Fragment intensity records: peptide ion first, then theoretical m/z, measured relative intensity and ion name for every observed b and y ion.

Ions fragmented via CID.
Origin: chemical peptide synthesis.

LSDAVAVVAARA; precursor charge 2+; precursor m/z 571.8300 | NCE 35
<pre>
Mz=246.16 | y=30 | ion=y2
Mz=317.19 | y=80 | ion=y3
Mz=387.19 | y=30 | ion=b4
Mz=388.23 | y=100 | ion=y4
Mz=486.26 | y=110 | ion=b5
Mz=487.30 | y=160 | ion=y5
Mz=527.31 | y=999 | ion=b11^2
Mz=557.29 | y=60 | ion=b6
Mz=586.37 | y=90 | ion=y6
Mz=656.36 | y=90 | ion=b7
Mz=657.40 | y=220 | ion=y7
Mz=755.43 | y=70 | ion=b8
Mz=756.47 | y=70 | ion=y8
Mz=826.47 | y=80 | ion=b9
Mz=827.51 | y=40 | ion=y9
Mz=897.50 | y=40 | ion=b10
Mz=942.54 | y=20 | ion=y10
</pre>

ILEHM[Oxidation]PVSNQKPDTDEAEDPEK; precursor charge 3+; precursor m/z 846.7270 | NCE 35
<pre>
Mz=373.21 | y=307 | ion=y3
Mz=488.24 | y=77 | ion=y4
Mz=493.28 | y=77 | ion=b4
Mz=583.29 | y=51 | ion=b10^2
Mz=623.26 | y=77 | ion=y11^2
Mz=640.31 | y=205 | ion=b5
Mz=647.33 | y=51 | ion=b11^2
Mz=687.31 | y=51 | ion=y12^2
Mz=688.31 | y=77 | ion=y6
Mz=753.37 | y=128 | ion=b13^2
Mz=803.90 | y=51 | ion=b14^2
Mz=808.36 | y=51 | ion=y14^2
Mz=817.36 | y=102 | ion=y7
Mz=836.43 | y=154 | ion=b7
Mz=851.87 | y=51 | ion=y15^2
Mz=861.41 | y=128 | ion=b15^2
Mz=923.47 | y=51 | ion=b8
Mz=925.93 | y=51 | ion=b16^2
Mz=932.38 | y=51 | ion=y8
Mz=949.93 | y=615 | ion=y17^2
Mz=961.45 | y=51 | ion=b17^2
Mz=1023.45 | y=179 | ion=y18^2
Mz=1025.97 | y=154 | ion=b18^2
Mz=1033.43 | y=179 | ion=y9
Mz=1037.51 | y=77 | ion=b9
Mz=1083.49 | y=999 | ion=b19^2
Mz=1091.98 | y=128 | ion=y19^2
Mz=1148.46 | y=51 | ion=y10
Mz=1156.50 | y=77 | ion=y20^2
Mz=1165.57 | y=179 | ion=b10
Mz=1196.53 | y=51 | ion=b21^2
Mz=1245.51 | y=922 | ion=y11
Mz=1293.66 | y=77 | ion=b11
Mz=1373.61 | y=51 | ion=y12
</pre>

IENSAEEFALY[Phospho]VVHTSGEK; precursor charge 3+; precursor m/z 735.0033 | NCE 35
<pre>
Mz=243.13 | y=40 | ion=b2
Mz=261.13 | y=10 | ion=y5^2
Mz=329.66 | y=10 | ion=y6^2
Mz=357.18 | y=20 | ion=b3
Mz=444.21 | y=20 | ion=b4
Mz=515.25 | y=10 | ion=b5
Mz=521.26 | y=20 | ion=y5
Mz=550.24 | y=20 | ion=y9^2
Mz=606.79 | y=30 | ion=y10^2
Mz=642.31 | y=40 | ion=y11^2
Mz=644.29 | y=30 | ion=b6
Mz=658.32 | y=40 | ion=y6
Mz=715.84 | y=50 | ion=y12^2
Mz=757.38 | y=20 | ion=y7
Mz=773.33 | y=20 | ion=b7
Mz=780.36 | y=70 | ion=y13^2
Mz=844.88 | y=140 | ion=y14^2
Mz=856.45 | y=20 | ion=y8
Mz=880.40 | y=140 | ion=y15^2
Mz=892.40 | y=10 | ion=b15^2
Mz=923.92 | y=140 | ion=y16^2
Mz=935.92 | y=40 | ion=b16^2
Mz=964.43 | y=40 | ion=b17^2
Mz=980.94 | y=999 | ion=y17^2
Mz=991.44 | y=10 | ion=b9
Mz=1028.95 | y=30 | ion=b18^2
Mz=1045.46 | y=130 | ion=y18^2
Mz=1099.48 | y=20 | ion=y9
</pre>

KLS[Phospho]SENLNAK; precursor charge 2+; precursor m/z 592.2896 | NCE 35
<pre>
Mz=218.15 | y=160 | ion=y2
Mz=242.19 | y=689 | ion=b2
Mz=313.13 | y=20 | ion=b5^2
Mz=332.19 | y=360 | ion=y3
Mz=409.18 | y=70 | ion=b3
Mz=426.70 | y=70 | ion=b7^2
Mz=445.28 | y=200 | ion=y4
Mz=483.72 | y=20 | ion=b8^2
Mz=496.22 | y=90 | ion=b4
Mz=519.24 | y=110 | ion=b9^2
Mz=528.24 | y=110 | ion=y9^2
Mz=559.32 | y=589 | ion=y5
Mz=625.26 | y=80 | ion=b5
Mz=688.36 | y=130 | ion=y6
Mz=739.30 | y=110 | ion=b6
Mz=775.39 | y=999 | ion=y7
Mz=852.39 | y=210 | ion=b7
Mz=942.39 | y=589 | ion=y8
Mz=966.43 | y=140 | ion=b8
Mz=1037.47 | y=170 | ion=b9
Mz=1055.48 | y=270 | ion=y9
</pre>

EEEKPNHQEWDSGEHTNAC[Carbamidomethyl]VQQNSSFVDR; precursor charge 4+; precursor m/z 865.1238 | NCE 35
<pre>
Mz=290.15 | y=70 | ion=y2
Mz=331.49 | y=20 | ion=b8^3
Mz=355.68 | y=10 | ion=y6^2
Mz=388.14 | y=40 | ion=b3
Mz=389.21 | y=130 | ion=y3
Mz=432.70 | y=30 | ion=b7^2
Mz=474.87 | y=10 | ion=b11^3
Mz=476.73 | y=80 | ion=y8^2
Mz=496.73 | y=90 | ion=b8^2
Mz=516.23 | y=40 | ion=b4
Mz=522.89 | y=10 | ion=b13^3
Mz=536.28 | y=220 | ion=y4
Mz=540.76 | y=110 | ion=y9^2
Mz=561.25 | y=70 | ion=b9^2
Mz=565.90 | y=10 | ion=b14^3
Mz=588.27 | y=30 | ion=y15^3
Mz=590.29 | y=80 | ion=y10^2
Mz=613.28 | y=20 | ion=b5
Mz=623.31 | y=490 | ion=y5
Mz=631.28 | y=40 | ion=y16^3
Mz=645.27 | y=120 | ion=b16^3
Mz=650.29 | y=30 | ion=y17^3
Mz=654.29 | y=80 | ion=b10^2
Mz=670.31 | y=20 | ion=y11^2
Mz=679.30 | y=30 | ion=y18^3
Mz=683.28 | y=40 | ion=b17^3
Mz=706.96 | y=320 | ion=b18^3
Mz=710.35 | y=679 | ion=y6
Mz=711.80 | y=380 | ion=b11^2
Mz=717.64 | y=30 | ion=y19^3
Mz=727.33 | y=20 | ion=b6
Mz=755.32 | y=140 | ion=b12^2
Mz=760.31 | y=759 | ion=b19^3
Mz=762.85 | y=370 | ion=y13^2
Mz=779.67 | y=70 | ion=y20^3
Mz=783.83 | y=190 | ion=b13^2
Mz=793.33 | y=579 | ion=b20^3
Mz=813.37 | y=90 | ion=y14^2
Mz=822.68 | y=50 | ion=y21^3
Mz=824.39 | y=999 | ion=y7
Mz=836.02 | y=789 | ion=b21^3
Mz=848.35 | y=280 | ion=b14^2
Mz=878.70 | y=220 | ion=b22^3
Mz=881.90 | y=30 | ion=y15^2
Mz=911.06 | y=400 | ion=y23^3
Mz=916.72 | y=10 | ion=b23^3
Mz=916.88 | y=749 | ion=b15^2
Mz=946.42 | y=440 | ion=y16^2
Mz=949.07 | y=20 | ion=y24^3
Mz=952.45 | y=739 | ion=y8
Mz=967.40 | y=40 | ion=b16^2
Mz=974.93 | y=70 | ion=y17^2
Mz=981.42 | y=250 | ion=y25^3
Mz=992.44 | y=30 | ion=b8
Mz=1018.45 | y=290 | ion=y18^2
Mz=1024.42 | y=150 | ion=b17^2
Mz=1056.78 | y=90 | ion=b27^3
Mz=1059.94 | y=330 | ion=b18^2
Mz=1067.13 | y=200 | ion=y27^3
Mz=1075.96 | y=130 | ion=y19^2
Mz=1080.51 | y=460 | ion=y9
Mz=1095.13 | y=220 | ion=b28^3
Mz=1110.15 | y=20 | ion=y28^3
Mz=1121.49 | y=50 | ion=b9
Mz=1139.96 | y=370 | ion=b19^2
Mz=1169.00 | y=80 | ion=y20^2
Mz=1179.58 | y=100 | ion=y10
Mz=1189.49 | y=629 | ion=b20^2
Mz=1233.52 | y=120 | ion=y21^2
Mz=1253.52 | y=430 | ion=b21^2
Mz=1297.55 | y=20 | ion=y22^2
Mz=1317.55 | y=70 | ion=b22^2
Mz=1339.61 | y=50 | ion=y11
Mz=1374.57 | y=20 | ion=b23^2
Mz=1410.64 | y=30 | ion=y12
Mz=1422.59 | y=30 | ion=b11
Mz=1423.10 | y=20 | ion=y24^2
</pre>

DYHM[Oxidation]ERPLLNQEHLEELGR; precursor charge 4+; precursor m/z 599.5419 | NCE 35
<pre>
Mz=232.14 | y=18 | ion=y2
Mz=345.22 | y=105 | ion=y3
Mz=346.62 | y=18 | ion=b5^2
Mz=358.70 | y=35 | ion=y6^2
Mz=416.16 | y=140 | ion=b3
Mz=424.67 | y=105 | ion=b6^2
Mz=427.23 | y=140 | ion=y7^2
Mz=446.57 | y=35 | ion=y11^3
Mz=474.27 | y=158 | ion=y4
Mz=516.61 | y=70 | ion=y13^3
Mz=560.59 | y=245 | ion=b13^3
Mz=563.19 | y=35 | ion=b4
Mz=568.64 | y=105 | ion=y14^3
Mz=586.28 | y=88 | ion=b9^2
Mz=603.31 | y=88 | ion=y5
Mz=611.66 | y=175 | ion=y15^3
Mz=612.80 | y=70 | ion=y10^2
Mz=641.30 | y=123 | ion=b15^3
Mz=643.30 | y=53 | ion=b10^2
Mz=660.67 | y=771 | ion=y16^3
Mz=669.34 | y=88 | ion=y11^2
Mz=684.31 | y=70 | ion=b16^3
Mz=692.23 | y=35 | ion=b5
Mz=706.36 | y=999 | ion=y17^3
Mz=707.33 | y=193 | ion=b11^2
Mz=716.39 | y=333 | ion=y6
Mz=722.01 | y=18 | ion=b17^3
Mz=725.89 | y=35 | ion=y12^2
Mz=741.02 | y=53 | ion=b18^3
Mz=771.85 | y=193 | ion=b12^2
Mz=774.41 | y=193 | ion=y13^2
Mz=840.38 | y=140 | ion=b13^2
Mz=853.45 | y=88 | ion=y7
</pre>

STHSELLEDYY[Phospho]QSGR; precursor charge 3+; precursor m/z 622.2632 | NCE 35
<pre>
Mz=189.09 | y=10 | ion=b2
Mz=224.12 | y=40 | ion=y4^2
Mz=232.14 | y=130 | ion=y2
Mz=271.61 | y=90 | ion=b5^2
Mz=319.17 | y=250 | ion=y3
Mz=326.15 | y=10 | ion=b3
Mz=328.16 | y=10 | ion=b6^2
Mz=345.63 | y=60 | ion=y5^2
Mz=384.70 | y=140 | ion=b7^2
Mz=413.18 | y=100 | ion=b4
Mz=427.17 | y=719 | ion=y6^2
Mz=447.23 | y=639 | ion=y4
Mz=449.22 | y=330 | ion=b8^2
Mz=484.68 | y=859 | ion=y7^2
Mz=506.73 | y=280 | ion=b9^2
Mz=542.22 | y=140 | ion=b5
Mz=549.20 | y=509 | ion=y8^2
Mz=588.26 | y=859 | ion=b10^2
Mz=605.74 | y=639 | ion=y9^2
Mz=655.30 | y=270 | ion=b6
Mz=662.28 | y=50 | ion=y10^2
Mz=690.26 | y=999 | ion=y5
Mz=709.78 | y=569 | ion=b11^2
Mz=726.81 | y=50 | ion=y11^2
Mz=768.39 | y=649 | ion=b7
Mz=770.32 | y=90 | ion=y12^2
Mz=773.81 | y=330 | ion=b12^2
Mz=817.32 | y=270 | ion=b13^2
Mz=838.85 | y=60 | ion=y13^2
Mz=845.84 | y=140 | ion=b14^2
Mz=853.32 | y=300 | ion=y6
Mz=889.38 | y=50 | ion=y14^2
Mz=897.43 | y=559 | ion=b8
Mz=968.35 | y=300 | ion=y7
Mz=1012.46 | y=360 | ion=b9
Mz=1097.39 | y=130 | ion=y8
Mz=1175.52 | y=50 | ion=b10
Mz=1418.55 | y=20 | ion=b11
</pre>

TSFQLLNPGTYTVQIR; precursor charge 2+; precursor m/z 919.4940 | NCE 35
<pre>
Mz=416.26 | y=70 | ion=y3
Mz=464.21 | y=20 | ion=b4
Mz=515.33 | y=40 | ion=y4
Mz=577.30 | y=50 | ion=b5
Mz=616.38 | y=90 | ion=y5
Mz=690.38 | y=140 | ion=b6
Mz=751.92 | y=50 | ion=y13^2
Mz=779.44 | y=80 | ion=y6
Mz=804.43 | y=250 | ion=b7
Mz=825.45 | y=50 | ion=y14^2
Mz=880.49 | y=30 | ion=y7
Mz=901.48 | y=70 | ion=b8
Mz=937.51 | y=30 | ion=y8
Mz=1034.56 | y=999 | ion=y9
Mz=1059.55 | y=30 | ion=b10
Mz=1148.61 | y=440 | ion=y10
Mz=1222.61 | y=30 | ion=b11
Mz=1261.69 | y=120 | ion=y11
Mz=1323.66 | y=20 | ion=b12
Mz=1374.77 | y=40 | ion=y12
Mz=1422.73 | y=40 | ion=b13
Mz=1550.78 | y=10 | ion=b14
Mz=1663.87 | y=30 | ion=b15
</pre>

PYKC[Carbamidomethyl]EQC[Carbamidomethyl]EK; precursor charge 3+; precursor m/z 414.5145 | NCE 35
<pre>
Mz=147.11 | y=70 | ion=y1
Mz=195.11 | y=40 | ion=b3^2
Mz=218.60 | y=10 | ion=y3^2
Mz=261.12 | y=50 | ion=b2
Mz=275.13 | y=40 | ion=b4^2
Mz=276.16 | y=70 | ion=y2
Mz=339.65 | y=50 | ion=b5^2
Mz=347.15 | y=60 | ion=y5^2
Mz=389.22 | y=180 | ion=b3
Mz=403.68 | y=679 | ion=b6^2
Mz=427.16 | y=30 | ion=y6^2
Mz=436.19 | y=120 | ion=y3
Mz=491.21 | y=430 | ion=y7^2
Mz=548.22 | y=240 | ion=b8^2
Mz=549.25 | y=250 | ion=b4
Mz=564.24 | y=190 | ion=y4
Mz=572.74 | y=999 | ion=y8^2
Mz=678.29 | y=20 | ion=b5
Mz=693.29 | y=30 | ion=y5
Mz=853.32 | y=80 | ion=y6
</pre>

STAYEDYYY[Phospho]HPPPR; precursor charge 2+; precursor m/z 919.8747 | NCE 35
<pre>
Mz=272.17 | y=10 | ion=y2
Mz=369.22 | y=90 | ion=y3
Mz=423.19 | y=40 | ion=b4
Mz=466.28 | y=999 | ion=y4
Mz=552.23 | y=20 | ion=b5
Mz=586.75 | y=50 | ion=y8^2
Mz=603.34 | y=270 | ion=y5
Mz=644.26 | y=80 | ion=y9^2
Mz=667.26 | y=90 | ion=b6
Mz=687.24 | y=10 | ion=b10^2
Mz=708.78 | y=50 | ion=y10^2
Mz=784.29 | y=10 | ion=b12^2
Mz=790.32 | y=270 | ion=y11^2
Mz=825.83 | y=140 | ion=y12^2
Mz=830.32 | y=60 | ion=b7
Mz=846.37 | y=410 | ion=y6
Mz=876.36 | y=130 | ion=y13^2
Mz=993.38 | y=30 | ion=b8
Mz=1009.43 | y=360 | ion=y7
Mz=1172.49 | y=450 | ion=y8
Mz=1236.41 | y=70 | ion=b9
Mz=1287.52 | y=200 | ion=y9
Mz=1373.47 | y=589 | ion=b10
Mz=1416.56 | y=60 | ion=y10
Mz=1470.52 | y=100 | ion=b11
Mz=1579.63 | y=20 | ion=y11
Mz=1664.63 | y=10 | ion=b13
</pre>

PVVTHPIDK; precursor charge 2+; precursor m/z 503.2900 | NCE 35
<pre>
Mz=147.11 | y=20 | ion=y1
Mz=197.13 | y=290 | ion=b2
Mz=262.14 | y=100 | ion=y2
Mz=267.66 | y=10 | ion=b5^2
Mz=296.20 | y=110 | ion=b3
Mz=355.70 | y=10 | ion=y6^2
Mz=397.24 | y=70 | ion=b4
Mz=405.23 | y=150 | ion=y7^2
Mz=430.24 | y=80 | ion=b8^2
Mz=454.76 | y=120 | ion=y8^2
Mz=472.28 | y=509 | ion=y4
Mz=534.30 | y=210 | ion=b5
Mz=609.34 | y=150 | ion=y5
Mz=710.38 | y=450 | ion=y6
Mz=744.44 | y=210 | ion=b7
Mz=809.45 | y=999 | ion=y7
Mz=859.47 | y=120 | ion=b8
Mz=908.52 | y=70 | ion=y8
</pre>

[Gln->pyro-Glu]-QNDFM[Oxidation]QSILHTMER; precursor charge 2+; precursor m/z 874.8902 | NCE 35
<pre>
Mz=304.16 | y=30 | ion=y2
Mz=341.11 | y=90 | ion=b3
Mz=435.20 | y=150 | ion=y3
Mz=450.24 | y=10 | ion=y7^2
Mz=488.18 | y=250 | ion=b4
Mz=493.76 | y=40 | ion=y8^2
Mz=536.25 | y=470 | ion=y4
Mz=557.79 | y=20 | ion=y9^2
Mz=607.27 | y=50 | ion=b10^2
Mz=631.30 | y=130 | ion=y10^2
Mz=635.21 | y=350 | ion=b5
Mz=657.79 | y=40 | ion=b11^2
Mz=673.31 | y=999 | ion=y5
Mz=704.84 | y=440 | ion=y11^2
Mz=723.31 | y=40 | ion=b12^2
Mz=762.35 | y=120 | ion=y12^2
Mz=763.27 | y=210 | ion=b6
Mz=786.39 | y=959 | ion=y6
Mz=787.83 | y=290 | ion=b13^2
Mz=819.37 | y=70 | ion=y13^2
Mz=850.30 | y=190 | ion=b7
Mz=899.48 | y=250 | ion=y7
Mz=963.39 | y=20 | ion=b8
Mz=986.51 | y=440 | ion=y8
Mz=1076.47 | y=30 | ion=b9
Mz=1114.57 | y=240 | ion=y9
Mz=1213.53 | y=170 | ion=b10
Mz=1261.60 | y=40 | ion=y10
Mz=1314.58 | y=70 | ion=b11
Mz=1408.67 | y=10 | ion=y11
Mz=1445.62 | y=40 | ion=b12
Mz=1574.66 | y=80 | ion=b13
</pre>

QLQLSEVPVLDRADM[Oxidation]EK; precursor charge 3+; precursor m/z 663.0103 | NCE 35
<pre>
Mz=242.15 | y=30 | ion=b2
Mz=276.16 | y=20 | ion=y2
Mz=370.21 | y=20 | ion=b3
Mz=383.18 | y=70 | ion=y6^2
Mz=423.19 | y=50 | ion=y3
Mz=483.29 | y=20 | ion=b4
Mz=595.30 | y=220 | ion=y10^2
Mz=609.25 | y=20 | ion=y5
Mz=644.83 | y=170 | ion=y11^2
Mz=709.35 | y=440 | ion=y12^2
Mz=752.87 | y=999 | ion=y13^2
Mz=765.36 | y=20 | ion=y6
Mz=782.92 | y=20 | ion=b14^2
Mz=809.41 | y=609 | ion=y14^2
Mz=873.44 | y=539 | ion=y15^2
Mz=880.38 | y=20 | ion=y7
Mz=920.96 | y=30 | ion=b16^2
Mz=1189.59 | y=10 | ion=y10
</pre>

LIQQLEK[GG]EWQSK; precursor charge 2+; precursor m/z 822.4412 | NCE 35
<pre>
Mz=234.14 | y=50 | ion=y2
Mz=355.23 | y=140 | ion=b3
Mz=362.20 | y=170 | ion=y3
Mz=460.24 | y=10 | ion=y6^2
Mz=483.29 | y=180 | ion=b4
Mz=484.28 | y=40 | ion=b7^2
Mz=524.76 | y=20 | ion=y7^2
Mz=548.28 | y=639 | ion=y4
Mz=548.80 | y=100 | ion=b8^2
Mz=581.30 | y=30 | ion=y8^2
Mz=596.38 | y=310 | ion=b5
Mz=641.84 | y=10 | ion=b9^2
Mz=645.33 | y=30 | ion=y9^2
Mz=677.33 | y=619 | ion=y5
Mz=705.87 | y=30 | ion=b10^2
Mz=709.36 | y=490 | ion=y10^2
Mz=725.42 | y=240 | ion=b6
Mz=749.39 | y=50 | ion=b11^2
Mz=765.90 | y=669 | ion=y11^2
Mz=919.46 | y=739 | ion=y6
Mz=967.56 | y=290 | ion=b7
Mz=1048.51 | y=999 | ion=y7
Mz=1096.60 | y=320 | ion=b8
Mz=1161.59 | y=529 | ion=y8
Mz=1282.68 | y=270 | ion=b9
Mz=1289.65 | y=380 | ion=y9
Mz=1410.74 | y=260 | ion=b10
Mz=1417.71 | y=100 | ion=y10
Mz=1497.77 | y=80 | ion=b11
</pre>